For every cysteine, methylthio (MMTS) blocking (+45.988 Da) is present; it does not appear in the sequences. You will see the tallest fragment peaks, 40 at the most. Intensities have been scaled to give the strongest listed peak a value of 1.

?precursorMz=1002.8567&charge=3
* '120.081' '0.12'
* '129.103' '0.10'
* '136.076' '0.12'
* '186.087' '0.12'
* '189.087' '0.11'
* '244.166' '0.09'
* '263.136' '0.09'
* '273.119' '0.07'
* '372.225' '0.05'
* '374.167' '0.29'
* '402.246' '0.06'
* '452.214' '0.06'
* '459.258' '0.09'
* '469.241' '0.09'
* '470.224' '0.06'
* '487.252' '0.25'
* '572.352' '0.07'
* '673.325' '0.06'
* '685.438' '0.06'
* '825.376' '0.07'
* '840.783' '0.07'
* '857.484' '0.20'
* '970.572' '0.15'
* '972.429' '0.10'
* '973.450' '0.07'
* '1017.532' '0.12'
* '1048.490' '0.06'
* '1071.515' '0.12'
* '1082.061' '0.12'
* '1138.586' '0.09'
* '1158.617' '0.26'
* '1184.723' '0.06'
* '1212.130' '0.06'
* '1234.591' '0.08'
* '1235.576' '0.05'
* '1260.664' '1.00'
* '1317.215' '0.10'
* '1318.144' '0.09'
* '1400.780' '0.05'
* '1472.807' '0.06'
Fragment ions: 244.166 -> y2+ +PK; 372.225 -> y3+ +Q; 1158.617 -> y11+; 1472.807 -> y14+ +SVK; 1017.532 -> y19++; 1082.061 -> y20++ +E; 1138.586 -> y21++ +L; 1212.130 -> y22++ +F; 189.087 -> b2+ +TS; 374.167 -> b4+ +GQ; 487.252 -> b5+ +L; 1260.664 -> b24++; 129.103 -> y1-H2O+; 469.241 -> b5-H2O+; 470.224 -> b5-NH3+; 459.258 -> a5+; 186.087 -> int. GQ; 273.119 -> int. SGQ; 673.325 -> int. PFLEGE; 120.081 -> imm(F)
Assignment: TSGQLPFLEGEIFDSVKPGLSAFVDQPK
Confidence: good, 90%
PTMs: none; Mass error: +3.2 ppm; Explained intensity: 65%; From protein: Ectonucleoside triphosphate diphosphohydrolase 5 (Entpd5, Q6P6S9); Residues the ladder does not order: T1-S2, G3-Q4, G10-D14, S15-K17, P18-V24, P27-K28

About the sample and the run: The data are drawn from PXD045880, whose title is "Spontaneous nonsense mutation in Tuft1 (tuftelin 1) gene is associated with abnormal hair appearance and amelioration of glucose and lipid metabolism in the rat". Sample source (organism): Rattus norvegicus. Enzyme: trypsin. Data were collected with HCD fragmentation on Orbitrap Exploris 480.